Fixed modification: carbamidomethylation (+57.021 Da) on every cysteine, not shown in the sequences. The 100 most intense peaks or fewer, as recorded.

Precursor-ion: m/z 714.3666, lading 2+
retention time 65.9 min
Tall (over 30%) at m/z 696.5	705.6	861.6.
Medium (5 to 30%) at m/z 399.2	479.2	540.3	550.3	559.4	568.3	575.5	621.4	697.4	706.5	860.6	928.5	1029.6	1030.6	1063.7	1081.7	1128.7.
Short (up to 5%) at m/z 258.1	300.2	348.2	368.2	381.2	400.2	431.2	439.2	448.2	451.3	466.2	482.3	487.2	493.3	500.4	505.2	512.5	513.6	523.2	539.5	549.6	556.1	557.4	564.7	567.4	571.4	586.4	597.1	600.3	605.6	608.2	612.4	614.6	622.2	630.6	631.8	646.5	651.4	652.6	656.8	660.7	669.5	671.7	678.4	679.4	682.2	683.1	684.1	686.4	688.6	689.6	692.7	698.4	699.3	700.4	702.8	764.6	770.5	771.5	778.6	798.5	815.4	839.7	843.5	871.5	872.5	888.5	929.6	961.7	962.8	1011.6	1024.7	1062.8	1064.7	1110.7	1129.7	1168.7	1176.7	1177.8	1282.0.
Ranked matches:
- EAVVTGTAQLDGMK(+8.01)	0.99
Modifications: a heavy SILAC label on K14; Formula: C53[13C]6H102N14[15N]2O22S; Calculated mass: 1426.7217 Da; Mass error: -2.2 ppm; Matched intensity: 26%; Bonds covered: 7 of 13; From protein: Acetyl-coenzyme A carboxylase carboxyl transferase subunit beta (accD, A6QHN5); Organism: Staphylococcus aureus; Observed mass: 1426.719 Da; Order not fixed by the main ion series: E1-V3, L10-K14
Identified fragments: 705.6 p-H2O^2+, 1029.6 y10, 399.2 b4, 928.5 y9, 540.3 b6-NH3, 1030.6 y10 isotope, 1128.7 y11, 699.3 y6, 929.6 y9 isotope, 770.5 y7, 381.2 b4-H2O, 871.5 y8, 1129.7 y11 isotope, 571.4 y5, 482.3 b5-H2O, 700.4 y6 isotope, 1011.6 y10-H2O, 300.2 b3, 400.2 b4 isotope, 771.5 y7 isotope

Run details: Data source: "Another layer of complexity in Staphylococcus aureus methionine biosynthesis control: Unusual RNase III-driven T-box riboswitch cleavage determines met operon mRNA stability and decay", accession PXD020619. organism=Staphylococcus aureus subsp. aureus str. Newman. Proteolysis: trypsin. How were the ions fragmented? By CID. Fragment tolerance: 0.5 m/z.